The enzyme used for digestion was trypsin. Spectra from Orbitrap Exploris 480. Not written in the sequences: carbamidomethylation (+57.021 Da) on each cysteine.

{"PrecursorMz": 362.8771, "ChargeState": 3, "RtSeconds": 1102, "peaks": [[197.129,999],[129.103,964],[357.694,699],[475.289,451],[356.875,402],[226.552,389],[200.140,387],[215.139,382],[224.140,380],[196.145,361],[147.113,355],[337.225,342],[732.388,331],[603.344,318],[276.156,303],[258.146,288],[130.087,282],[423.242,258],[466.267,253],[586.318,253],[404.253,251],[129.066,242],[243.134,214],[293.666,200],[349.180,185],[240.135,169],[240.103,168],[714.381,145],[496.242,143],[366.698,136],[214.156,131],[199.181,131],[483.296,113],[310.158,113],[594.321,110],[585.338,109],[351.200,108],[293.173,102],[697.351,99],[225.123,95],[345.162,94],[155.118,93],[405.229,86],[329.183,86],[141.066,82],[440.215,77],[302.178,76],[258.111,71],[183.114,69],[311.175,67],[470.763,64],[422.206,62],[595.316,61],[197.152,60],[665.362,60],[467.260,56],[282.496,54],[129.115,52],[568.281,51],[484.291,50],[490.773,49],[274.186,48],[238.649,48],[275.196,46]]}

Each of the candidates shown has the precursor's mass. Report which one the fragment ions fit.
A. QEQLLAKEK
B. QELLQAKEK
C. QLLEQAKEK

The answer is QLLEQAKEK, option C.

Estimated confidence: 0.99
Matched peaks: 129.103 -> y1-H2O | 130.087 -> y1-NH3 | 147.113 -> y1 | 200.140 -> int(AK) | 214.156 -> a2 | 215.139 -> int(LE-CO) | 224.140 -> b2-H2O | 225.123 -> b2-NH3 | 243.134 -> int(LE) | 258.111 -> int(EQ) | 258.146 -> y2-H2O | 276.156 -> y2 | 282.496 -> y7+++ | 293.173 -> y5-H2O++ | 293.666 -> y5-NH3++ | 302.178 -> y5++ | 311.175 -> int(AKE-H2O) | 329.183 -> int(AKE) | 337.225 -> b3-H2O | 356.875 -> precursor-H2O+++ | 357.694 -> y6-H2O++ | 366.698 -> y6++ | 404.253 -> y3 | 423.242 -> y7++ | 466.267 -> b4-H2O | 470.763 -> b8++ | 475.289 -> y4 | 585.338 -> y5-H2O | 586.318 -> y5-NH3 | 594.321 -> b5-H2O | 595.316 -> b5-NH3 | 603.344 -> y5 | 665.362 -> b6-H2O | 714.381 -> y6-H2O | 732.388 -> y6